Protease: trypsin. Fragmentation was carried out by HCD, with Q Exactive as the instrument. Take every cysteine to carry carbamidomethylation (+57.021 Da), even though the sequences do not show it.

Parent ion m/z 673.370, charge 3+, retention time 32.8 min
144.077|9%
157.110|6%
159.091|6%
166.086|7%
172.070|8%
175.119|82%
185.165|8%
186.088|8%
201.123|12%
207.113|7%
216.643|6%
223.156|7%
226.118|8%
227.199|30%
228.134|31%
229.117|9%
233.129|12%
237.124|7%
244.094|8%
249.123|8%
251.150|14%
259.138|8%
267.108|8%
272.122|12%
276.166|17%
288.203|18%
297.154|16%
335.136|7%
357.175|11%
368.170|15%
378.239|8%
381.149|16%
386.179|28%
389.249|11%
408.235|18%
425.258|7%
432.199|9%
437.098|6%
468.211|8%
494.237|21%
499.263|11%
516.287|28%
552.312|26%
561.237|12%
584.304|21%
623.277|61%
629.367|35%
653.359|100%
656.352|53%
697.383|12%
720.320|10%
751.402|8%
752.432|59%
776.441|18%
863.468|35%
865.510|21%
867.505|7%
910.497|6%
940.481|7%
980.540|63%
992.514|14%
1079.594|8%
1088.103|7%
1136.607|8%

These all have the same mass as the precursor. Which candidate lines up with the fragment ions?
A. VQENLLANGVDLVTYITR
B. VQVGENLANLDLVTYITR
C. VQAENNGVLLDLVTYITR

The peptide is VQENLLANGVDLVTYITR (A).

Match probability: 0.99
Interpreted peaks: internal NG-CO 144.077; y1-H2O 157.110; internal NG 172.070; y1 175.119; internal AN 186.088; internal VT 201.123; b2 228.134; internal DL 229.117; internal EN 244.094; y2-NH3 259.138; internal GVD 272.122; y2 276.166; b3 357.175; y3 389.249; y4 552.312; b5 584.304; y5 653.359; b6 697.383; b7-NH3 751.402; y6 752.432; y7 865.510; y8 980.540; y9 1079.594